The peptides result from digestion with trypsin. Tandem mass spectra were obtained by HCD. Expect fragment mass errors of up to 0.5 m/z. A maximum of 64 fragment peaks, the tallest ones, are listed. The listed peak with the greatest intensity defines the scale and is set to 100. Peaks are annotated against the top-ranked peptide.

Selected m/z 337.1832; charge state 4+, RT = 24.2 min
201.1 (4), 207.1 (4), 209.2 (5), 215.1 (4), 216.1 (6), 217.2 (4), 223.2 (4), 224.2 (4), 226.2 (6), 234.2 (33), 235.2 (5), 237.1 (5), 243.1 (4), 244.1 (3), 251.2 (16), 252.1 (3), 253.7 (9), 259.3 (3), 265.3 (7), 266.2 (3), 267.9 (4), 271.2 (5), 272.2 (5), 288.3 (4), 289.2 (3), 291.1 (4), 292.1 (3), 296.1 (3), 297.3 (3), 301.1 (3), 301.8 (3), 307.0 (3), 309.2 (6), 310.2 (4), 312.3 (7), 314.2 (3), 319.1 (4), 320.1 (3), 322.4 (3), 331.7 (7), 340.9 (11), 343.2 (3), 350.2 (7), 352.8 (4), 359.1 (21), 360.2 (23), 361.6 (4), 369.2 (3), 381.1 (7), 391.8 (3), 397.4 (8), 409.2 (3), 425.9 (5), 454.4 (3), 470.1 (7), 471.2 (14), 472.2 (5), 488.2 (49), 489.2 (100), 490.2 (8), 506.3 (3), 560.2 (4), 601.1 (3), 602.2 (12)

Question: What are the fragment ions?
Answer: 234.2 is y2 +SK, 381.1 is y3 +F, 251.2 is b2 +IH, 350.2 is b3 +V

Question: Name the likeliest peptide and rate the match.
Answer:
#1 IHVKDEVGSFSK, probability 98%

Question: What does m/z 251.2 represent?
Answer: The identity of the m/z 251.2 peak is b2: the first 2 residues (IH), charge 1+.

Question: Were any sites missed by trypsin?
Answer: missed=1; after K4.

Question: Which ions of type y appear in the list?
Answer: y2 and y3.

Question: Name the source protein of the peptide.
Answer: Homoserine dehydrogenase (hom, P19582), residues 353 to 364.